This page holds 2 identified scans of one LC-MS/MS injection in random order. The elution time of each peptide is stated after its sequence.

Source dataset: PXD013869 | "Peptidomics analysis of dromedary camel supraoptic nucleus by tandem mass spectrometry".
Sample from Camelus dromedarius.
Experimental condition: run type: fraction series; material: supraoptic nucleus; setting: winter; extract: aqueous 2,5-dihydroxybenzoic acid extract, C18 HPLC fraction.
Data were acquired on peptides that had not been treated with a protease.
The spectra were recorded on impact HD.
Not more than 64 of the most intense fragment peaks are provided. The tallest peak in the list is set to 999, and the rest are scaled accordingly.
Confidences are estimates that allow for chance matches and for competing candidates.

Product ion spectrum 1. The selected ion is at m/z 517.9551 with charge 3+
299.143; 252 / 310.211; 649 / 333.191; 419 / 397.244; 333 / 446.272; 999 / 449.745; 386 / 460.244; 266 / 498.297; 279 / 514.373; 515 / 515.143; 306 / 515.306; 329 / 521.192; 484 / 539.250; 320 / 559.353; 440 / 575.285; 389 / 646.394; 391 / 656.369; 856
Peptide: PVISLSGDHSIIGRT
Conf.: 0.99
Fragment matches: 310.211 (b(3)) | 333.191 (y(3)) | 397.244 (b(4)) | 446.272 (y(4)) | 449.745 (y(8)^2) | 559.353 (y(5)) | 646.394 (y(6))
tR = 45.6 min

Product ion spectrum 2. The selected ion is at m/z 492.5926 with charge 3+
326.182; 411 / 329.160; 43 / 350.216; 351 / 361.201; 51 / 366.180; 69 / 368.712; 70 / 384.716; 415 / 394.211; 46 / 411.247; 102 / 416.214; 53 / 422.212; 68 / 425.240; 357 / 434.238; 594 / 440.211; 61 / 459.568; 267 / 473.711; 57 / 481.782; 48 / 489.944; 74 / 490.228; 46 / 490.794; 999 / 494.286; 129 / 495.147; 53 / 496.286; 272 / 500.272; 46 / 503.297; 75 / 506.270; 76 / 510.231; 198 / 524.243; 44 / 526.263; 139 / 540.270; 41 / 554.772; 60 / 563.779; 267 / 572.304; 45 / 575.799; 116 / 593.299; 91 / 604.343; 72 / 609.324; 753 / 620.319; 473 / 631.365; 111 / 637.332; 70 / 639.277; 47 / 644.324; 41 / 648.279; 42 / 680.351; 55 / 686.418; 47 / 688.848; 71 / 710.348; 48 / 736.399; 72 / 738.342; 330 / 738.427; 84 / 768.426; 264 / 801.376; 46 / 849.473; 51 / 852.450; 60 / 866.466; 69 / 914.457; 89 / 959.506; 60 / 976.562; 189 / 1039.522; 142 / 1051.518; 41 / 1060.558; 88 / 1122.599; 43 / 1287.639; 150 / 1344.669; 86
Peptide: VHLSGDEKNAVHGL
Conf.: 0.99
Fragment matches: 326.182 (y(3)) | 350.216 (b(3)) | 361.201 (y(7)-17^2) | 422.212 (NAVH internal) | 434.238 (y(8)^2) | 459.568 (y(13)^3) | 496.286 (y(5)) | 526.263 (b(10)^2) | 554.772 (y(11)-18^2) | 563.779 (y(11)^2) | 575.799 (b(11)^2) | 593.299 (y(6)-17) | 620.319 (y(12)^2) | 644.324 (b(12)^2) | 688.848 (y(13)^2) | 710.348 (a(7)) | 738.342 (b(7)) | 738.427 (y(7)) | 1039.522 (y(10)) | 1051.518 (b(10)) | 1287.639 (b(12)) | 1344.669 (b(13))
tR = 29.1 min